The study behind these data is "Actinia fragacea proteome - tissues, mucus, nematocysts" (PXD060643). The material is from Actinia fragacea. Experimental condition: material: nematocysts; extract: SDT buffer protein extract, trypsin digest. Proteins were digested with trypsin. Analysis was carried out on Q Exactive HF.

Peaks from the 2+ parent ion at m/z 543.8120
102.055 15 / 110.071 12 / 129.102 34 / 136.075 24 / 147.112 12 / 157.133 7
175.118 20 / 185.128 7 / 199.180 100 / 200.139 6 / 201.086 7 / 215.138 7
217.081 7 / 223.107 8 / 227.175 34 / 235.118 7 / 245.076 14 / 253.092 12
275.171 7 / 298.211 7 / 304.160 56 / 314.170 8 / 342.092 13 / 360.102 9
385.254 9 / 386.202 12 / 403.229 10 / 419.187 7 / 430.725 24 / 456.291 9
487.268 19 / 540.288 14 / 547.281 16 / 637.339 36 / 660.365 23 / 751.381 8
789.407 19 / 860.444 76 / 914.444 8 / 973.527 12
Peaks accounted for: 175.118 (y1) | 304.160 (y2) | 419.187 (y3) | 547.281 (y4) | 660.365 (y5) | 789.407 (y6) | 860.444 (y7) | 430.725 (y7++) | 973.527 (y8) | 487.268 (y8++) | 227.175 (b2) | 298.211 (b3) | 386.202 (y6-H2O++) | 199.180 (a2) | 157.133 (int. LA-CO) | 185.128 (int. LA) | 201.086 (int. AE) | 217.081 (int. DE-CO) | 245.076 (int. DE) | 314.170 (int. LAE) | 102.055 (imm. E)
First choice: ILAEIKDER
Posterior probability: 0.99
Runners-up: nothing close
PTMs: none; Elemental formula: C47H83N13O16; Calculated monoisotopic mass: 1085.6081 Da; Mass error: +1.3 ppm; Matched intensity: 67%; Bonds covered: 8 of 8; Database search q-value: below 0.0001; Measured neutral mass: 1085.609 Da; Order not fixed by the main ion series: none